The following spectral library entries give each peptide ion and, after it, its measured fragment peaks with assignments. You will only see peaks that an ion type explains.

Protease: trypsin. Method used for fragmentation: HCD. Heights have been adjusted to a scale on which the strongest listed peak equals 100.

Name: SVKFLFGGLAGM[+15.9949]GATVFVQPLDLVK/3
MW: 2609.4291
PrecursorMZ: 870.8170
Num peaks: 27
120.081 48 F immonium
129.103 73 y1-H2O
147.113 24 y1
159.113 9 a2
173.128 13 int(TV-CO)
201.124 21 int(TV)
219.149 9 int(VF-CO)
228.134 15 int(VQ)
229.119 25 int(LD)
246.182 8 y2
247.144 20 int(VF)
326.171 27 int(PLD)
375.204 13 int(FVQ)
439.255 25 int(PLDL)
462.272 8 b4
474.293 17 y4
538.325 20 int(PLDLV)
684.429 100 y6
722.423 9 b6
794.477 8 y7-H2O
795.467 36 y7-NH3
812.485 15 y7
911.555 34 y8
1020.584 9 b10
1058.625 55 y9
1157.694 26 y10
1258.747 27 y11
Confidence: very high, 99%

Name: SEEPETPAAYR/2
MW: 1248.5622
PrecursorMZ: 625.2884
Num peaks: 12
102.056 13 E immonium
175.119 14 y1
189.087 59 a2
217.082 85 b2
328.151 15 int(PET)
346.125 10 b3
452.729 9 y8 2+
577.310 91 y5
678.358 48 y6
807.401 21 y7
904.453 100 y8
1033.494 15 y9
Confidence: very high, 99%